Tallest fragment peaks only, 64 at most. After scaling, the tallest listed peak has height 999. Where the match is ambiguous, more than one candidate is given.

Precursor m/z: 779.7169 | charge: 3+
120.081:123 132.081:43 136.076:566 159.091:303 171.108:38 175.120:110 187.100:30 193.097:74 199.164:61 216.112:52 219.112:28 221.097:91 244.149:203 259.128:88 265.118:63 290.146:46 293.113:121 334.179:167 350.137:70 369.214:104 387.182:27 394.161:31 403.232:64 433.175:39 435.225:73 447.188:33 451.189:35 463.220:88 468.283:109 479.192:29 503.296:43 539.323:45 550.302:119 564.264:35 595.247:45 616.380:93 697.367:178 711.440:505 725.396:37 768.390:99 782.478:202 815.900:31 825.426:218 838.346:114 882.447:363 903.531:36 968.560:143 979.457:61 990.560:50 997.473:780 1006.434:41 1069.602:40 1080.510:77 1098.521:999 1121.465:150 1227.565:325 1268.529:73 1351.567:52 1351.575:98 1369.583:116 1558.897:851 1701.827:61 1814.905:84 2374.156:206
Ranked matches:
1. GWGEAAHEPADFTWAPSLAVPK [90%]
Chemical formula: C109H153N27O31
Calculated mass: 2336.1226 Da
Precursor mass error: +2.7 ppm
Intensity explained: 23%
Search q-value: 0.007
Observed mass: 2336.129 Da
Order not fixed by the main ion series: G1-E8, P9-A10, P16-K22
Ion assignments: 711.440 is y7, 782.478 is y8, 968.560 is y9, 1069.602 is y10, 838.346 is b8, 1006.434 is b10, 1121.465 is b11, 1268.529 is b12, 1369.583 is b13, 1351.567 is b13-H2O, 216.112 is a2, 369.214 is internal APSL, 468.283 is internal PSLAV, 120.081 is imm. F, 159.091 is imm. W

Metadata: The proteins were cleaved with trypsin.